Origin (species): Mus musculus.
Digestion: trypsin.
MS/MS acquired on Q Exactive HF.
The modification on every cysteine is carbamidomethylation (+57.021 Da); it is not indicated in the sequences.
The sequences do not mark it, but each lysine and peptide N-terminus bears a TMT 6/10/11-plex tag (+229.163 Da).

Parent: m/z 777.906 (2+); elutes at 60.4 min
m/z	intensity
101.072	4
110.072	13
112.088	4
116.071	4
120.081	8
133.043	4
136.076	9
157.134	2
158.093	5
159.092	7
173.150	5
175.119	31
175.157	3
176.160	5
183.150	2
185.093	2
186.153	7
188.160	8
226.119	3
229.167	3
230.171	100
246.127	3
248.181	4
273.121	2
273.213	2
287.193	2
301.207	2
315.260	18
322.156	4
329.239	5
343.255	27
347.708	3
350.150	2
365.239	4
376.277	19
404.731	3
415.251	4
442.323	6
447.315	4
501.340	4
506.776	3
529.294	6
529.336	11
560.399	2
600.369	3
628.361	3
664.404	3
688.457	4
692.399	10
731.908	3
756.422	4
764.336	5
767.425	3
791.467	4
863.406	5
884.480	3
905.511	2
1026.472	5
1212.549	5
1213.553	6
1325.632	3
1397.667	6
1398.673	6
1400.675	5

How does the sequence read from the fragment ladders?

The uncharged mass of the precursor at m/z 777.906 (2+) is 1553.797 Da.

Reading from the C-terminal end, the y series starts at water plus a proton (19.018):
y1 175.119: +156.101 = R
y 764.336: +589.217 = a gap that this step does not resolve
y 863.406: +99.070 = V
y 1026.472: +163.066 = Y
y 1212.549: +186.077 = W
Spacing between the final y ion and MH+: 342.26 = L/I with the terminal +229.16

b ladder, read from the N-terminal end, beginning with a proton (1.007):
b1 343.255: +342.248 = L/I with the terminal +229.16
b2 529.336: +186.081 = W
b3 692.399: +163.063 = Y
b4 791.467: +99.068 = V
b 905.511: +114.044 = perhaps N, or G + G

The complement of y 175.119 lies 475.18 from b 905.511: a gap that this step does not resolve

Result: LWYV<gap 114.044><gap 475.18>R, incomplete where a mass is shown. Leu and Ile weigh the same, so both are written L.

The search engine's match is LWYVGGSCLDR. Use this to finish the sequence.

114.044 = GG (calculated 114.043)
475.18 = SC(cam)LD (calculated 475.174)
Calculated mass 1553.786 Da; observed 1553.797 Da.

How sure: 0.99
Assigned peaks: 230.171 cleaved tag, 175.119 y1, 343.255 b1, 315.260 a1, 529.336 b2, 692.399 b3, 136.076 imm. Y, 159.092 imm. W, 1213.553 y10 M+1, 1026.472 y9, 863.406 y8, 1212.549 y10, 764.336 y7, 158.093 y1-NH3, 133.043 imm. C(cam), 791.467 b4, 501.340 a2, 112.088 imm. R-NH3, 664.404 a3, 905.511 b6, 273.121 y2-NH3